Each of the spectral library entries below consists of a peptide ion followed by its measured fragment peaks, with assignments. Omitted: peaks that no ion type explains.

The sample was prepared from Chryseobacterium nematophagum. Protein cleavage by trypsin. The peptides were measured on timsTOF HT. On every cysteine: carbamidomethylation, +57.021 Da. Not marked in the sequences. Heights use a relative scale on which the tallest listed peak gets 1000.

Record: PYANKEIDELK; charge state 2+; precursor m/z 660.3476
233.131 52 (a(2)), 260.196 37 (y(2)), 261.123 34 (b(2)), 332.160 40 (b(3)),
371.233 19 (y(3)-H2O), 389.242 26 (y(3)), 443.226 20 (ANKE internal), 446.201 39 (b(4)),
504.270 39 (y(4)), 530.285 24 (y(9)^2), 617.356 73 (y(5)), 651.344 40 (p-H2O^2),
703.339 48 (b(6)), 728.392 32 (y(6)-H2O), 746.396 93 (y(6)), 874.489 85 (y(7)),
913.425 21 (b(8)-H2O), 931.442 59 (b(8)), 970.518 17 (y(8)-H2O), 988.530 67 (y(8)),
1041.546 28 (y(9)-H2O), 1059.564 166 (y(9)), 1060.493 136 (b(9)), 1173.583 30 (b(10)),
1222.630 91 (y(10)), 1319.690 1000 (p)
Estimated confidence: high